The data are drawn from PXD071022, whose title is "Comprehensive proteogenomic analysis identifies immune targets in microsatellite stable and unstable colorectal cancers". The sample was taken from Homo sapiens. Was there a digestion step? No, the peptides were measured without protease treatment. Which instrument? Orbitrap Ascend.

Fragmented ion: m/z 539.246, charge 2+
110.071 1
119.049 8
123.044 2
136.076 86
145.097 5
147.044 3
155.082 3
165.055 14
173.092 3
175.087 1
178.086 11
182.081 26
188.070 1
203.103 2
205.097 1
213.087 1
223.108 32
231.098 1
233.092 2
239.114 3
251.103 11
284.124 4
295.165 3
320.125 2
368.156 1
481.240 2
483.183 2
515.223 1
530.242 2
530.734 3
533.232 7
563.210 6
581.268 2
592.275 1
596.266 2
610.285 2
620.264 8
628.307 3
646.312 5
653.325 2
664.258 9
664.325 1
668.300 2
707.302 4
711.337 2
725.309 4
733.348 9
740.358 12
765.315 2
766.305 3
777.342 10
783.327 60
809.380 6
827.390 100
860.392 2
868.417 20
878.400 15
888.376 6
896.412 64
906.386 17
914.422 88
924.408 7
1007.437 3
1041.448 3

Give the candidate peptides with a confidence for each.
YSSSRSDLY (0.99)

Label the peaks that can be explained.
136.076 -> Imm-Y, 182.081 -> y1, 223.108 -> a2, 233.092 -> b2-H2O, 251.103 -> b2, 295.165 -> y2, 320.125 -> b3-H2O, 530.242 -> parent-H2O^2, 530.734 -> parent-NH3^2, 581.268 -> b5, 653.325 -> y5, 668.300 -> b6, 740.358 -> y6, 765.315 -> b7-H2O, 766.305 -> b7-NH3, 783.327 -> b7, 809.380 -> y7-H2O, 827.390 -> y7, 868.417 -> a8, 878.400 -> b8-H2O, 896.412 -> b8, 914.422 -> y8
Likely co-fragmented peptide: ATELTHEDY (2+, m/z 539.74): 173.092 -> b2, 563.210 -> y4, 664.258 -> y5, 777.342 -> y6, 906.386 -> y7, 1007.437 -> y8